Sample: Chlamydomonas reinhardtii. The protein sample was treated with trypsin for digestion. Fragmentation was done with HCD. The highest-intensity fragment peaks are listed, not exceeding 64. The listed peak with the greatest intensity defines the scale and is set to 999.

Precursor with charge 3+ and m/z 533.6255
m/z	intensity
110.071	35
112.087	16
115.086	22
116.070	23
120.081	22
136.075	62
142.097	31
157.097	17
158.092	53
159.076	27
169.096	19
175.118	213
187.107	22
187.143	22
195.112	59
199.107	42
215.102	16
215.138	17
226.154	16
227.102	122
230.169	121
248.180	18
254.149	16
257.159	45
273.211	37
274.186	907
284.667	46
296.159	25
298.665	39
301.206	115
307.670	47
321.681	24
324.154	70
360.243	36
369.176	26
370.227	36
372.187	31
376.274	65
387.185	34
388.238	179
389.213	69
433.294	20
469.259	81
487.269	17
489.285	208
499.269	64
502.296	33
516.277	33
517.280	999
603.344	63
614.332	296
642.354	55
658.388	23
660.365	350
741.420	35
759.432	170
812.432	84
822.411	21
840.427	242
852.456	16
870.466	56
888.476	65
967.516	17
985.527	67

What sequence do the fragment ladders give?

Precursor m/z 533.6255 at 3+ works out to 1597.855 Da neutral mass.

Stepping through the y ions from the C-terminus, beginning from water plus a proton (19.018):
y1 175.118: +156.100 = R
y2 274.186: +99.068 = V
y3 389.213: +115.027 = D
y4 502.296: +113.083 = L/I
y5 603.344: +101.048 = T
y6 660.365: +57.021 = G
y7 759.432: +99.067 = V
y8 888.476: +129.044 = E
y9 985.527: +97.051 = P
From the final y ion to the full peptide (MH+): 613.33 = a gap that this step does not resolve

b series (read from the N-terminus; start 1.007, a proton):
b1 301.206: +300.199 = A with the terminal +229.16
b2 388.238: +87.032 = S
b3 517.280: +129.042 = E
b4 614.332: +97.052 = P
b6 840.427: +226.095 = maybe E + P; order not shown

The peptide comes out as (tmt)-ASEPPEVGTIDVR, calculated mass 1597.851 Da. Caveat: nothing in these steps tells L from I.

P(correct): 0.99
Ion assignments:
imm(R-NH3): 112.087
internal-VG: 157.097
y1-NH3: 158.092
internal-GT: 159.076
y1: 175.118
internal-DV-CO: 187.107
internal-TI-CO: 187.143
y3 2+: 195.112
internal-EP-CO: 199.107
internal-DV: 215.102
internal-TI: 215.138
internal-EP: 227.102
intact tag: 230.169
y2-NH3: 257.159
a1: 273.211
y2: 274.186
b1: 301.206
y6-H2O 2+: 321.681
internal-EPP: 324.154
a2: 360.243
b2-H2O: 370.227
y3-NH3: 372.187
internal-EVGT: 387.185
b2: 388.238
y3: 389.213
a3: 489.285
b3-H2O: 499.269
y4: 502.296
b3: 517.280
y5: 603.344
b4: 614.332
y6-H2O: 642.354
y6: 660.365
y7-H2O: 741.420
y7: 759.432
a6: 812.432
b6-H2O: 822.411
b6: 840.427
y8-H2O: 870.466
y8: 888.476
y9-H2O: 967.516
y9: 985.527